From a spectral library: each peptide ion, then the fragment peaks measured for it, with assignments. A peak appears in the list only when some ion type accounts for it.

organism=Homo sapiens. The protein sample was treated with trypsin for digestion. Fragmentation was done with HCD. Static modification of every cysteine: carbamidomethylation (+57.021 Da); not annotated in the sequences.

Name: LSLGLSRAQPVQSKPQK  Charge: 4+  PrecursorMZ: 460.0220
911.529 = 10 = y8, 814.470 = 14 = y7, 762.437 = 50 = y14++, 753.927 = 5 = y14-NH3++,
734.426 = 8 = y13++ isotope, 733.920 = 5 = y13++, 715.412 = 35 = y6, 698.386 = 42 = y6-NH3,
697.393 = 13 = y6-H2O, 677.383 = 12 = y12++, 587.349 = 23 = y5, 540.313 = 4 = internal-PVQSK,
500.321 = 8 = y4, 456.269 = 3 = y8++, 443.234 = 5 = internal-SRAQ, 441.243 = 4 = internal-QSKP,
372.225 = 73 = y3, 354.215 = 8 = y3-H2O, 325.187 = 5 = internal-QPV, 294.181 = 9 = y5++,
258.145 = 11 = y2-NH3, 226.118 = 29 = internal-QP, 201.124 = 38 = b2, 197.128 = 4 = internal-PV,
183.113 = 8 = b2-H2O, 173.129 = 100 = a2, 171.113 = 8 = internal-LG, 169.133 = 24 = internal-PV-CO,
147.113 = 12 = y1, 143.118 = 12 = internal-LG-CO, 130.086 = 8 = y1-NH3, 129.102 = 34 = y1-H2O
P(correct): 99%